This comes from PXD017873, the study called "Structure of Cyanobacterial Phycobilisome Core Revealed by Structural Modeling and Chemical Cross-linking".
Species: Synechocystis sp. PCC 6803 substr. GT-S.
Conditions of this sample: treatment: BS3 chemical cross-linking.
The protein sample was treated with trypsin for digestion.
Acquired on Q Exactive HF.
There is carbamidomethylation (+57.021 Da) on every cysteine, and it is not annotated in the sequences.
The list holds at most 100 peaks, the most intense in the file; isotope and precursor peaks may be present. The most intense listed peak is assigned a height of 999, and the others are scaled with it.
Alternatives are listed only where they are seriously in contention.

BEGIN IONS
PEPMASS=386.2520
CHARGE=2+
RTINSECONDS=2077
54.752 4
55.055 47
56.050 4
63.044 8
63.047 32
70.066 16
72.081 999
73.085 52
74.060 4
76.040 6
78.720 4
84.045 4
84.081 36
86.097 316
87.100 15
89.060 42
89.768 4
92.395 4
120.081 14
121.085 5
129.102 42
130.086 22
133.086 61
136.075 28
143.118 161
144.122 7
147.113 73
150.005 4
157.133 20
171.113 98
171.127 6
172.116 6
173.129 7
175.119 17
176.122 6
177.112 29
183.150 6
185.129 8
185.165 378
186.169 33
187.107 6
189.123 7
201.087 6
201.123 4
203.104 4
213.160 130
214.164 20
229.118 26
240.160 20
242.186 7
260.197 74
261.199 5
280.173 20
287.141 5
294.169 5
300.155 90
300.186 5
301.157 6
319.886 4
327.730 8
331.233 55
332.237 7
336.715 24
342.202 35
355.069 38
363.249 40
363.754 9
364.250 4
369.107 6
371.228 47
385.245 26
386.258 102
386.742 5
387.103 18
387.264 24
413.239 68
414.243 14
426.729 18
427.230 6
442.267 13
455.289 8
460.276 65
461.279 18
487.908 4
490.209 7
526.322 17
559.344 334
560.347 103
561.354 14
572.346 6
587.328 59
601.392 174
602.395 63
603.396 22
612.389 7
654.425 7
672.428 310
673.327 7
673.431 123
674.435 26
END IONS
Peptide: VLVEAIK 99%
Modified residues: none; Formula: C36H66N8O10; Mass error: -1.0 ppm; Bonds covered: 6 of 6; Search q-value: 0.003; Protein's organism: Synechocystis sp.; Observed mass: 770.489 Da; Stretches of unproven order: none
Peak identities: 72.081 imm. V; 73.085 imm. V isotope; 84.045 imm. E-H2O; 84.081 imm. K-NH3; 86.097 imm. L/I; 87.100 imm. L/I isotope; 129.102 y_1-H2O; 130.086 y_1-NH3; 147.113 y_1; 157.133 int. AI-CO; 185.129 int. AI; 185.165 a_2; 186.169 a_2 isotope; 201.087 int. EA; 201.123 int. VE-CO; 213.160 b_2; 214.164 b_2 isotope; 229.118 int. VE; 242.186 y_2-H2O; 260.197 y_2; 261.199 y_2 isotope; 280.173 y_5^2; 300.155 int. VEA; 301.157 int. VEA isotope; 331.233 y_3; 332.237 y_3 isotope; 336.715 y_6^2; 342.202 int. LVE; 413.239 int. LVEA; 414.243 int. LVEA isotope; 442.267 y_4-H2O; 460.276 y_4; 461.279 y_4 isotope; 559.344 y_5; 560.347 y_5 isotope; 561.354 y_5 2nd isotope; 672.428 y_6; 673.431 y_6 isotope; 674.435 y_6 2nd isotope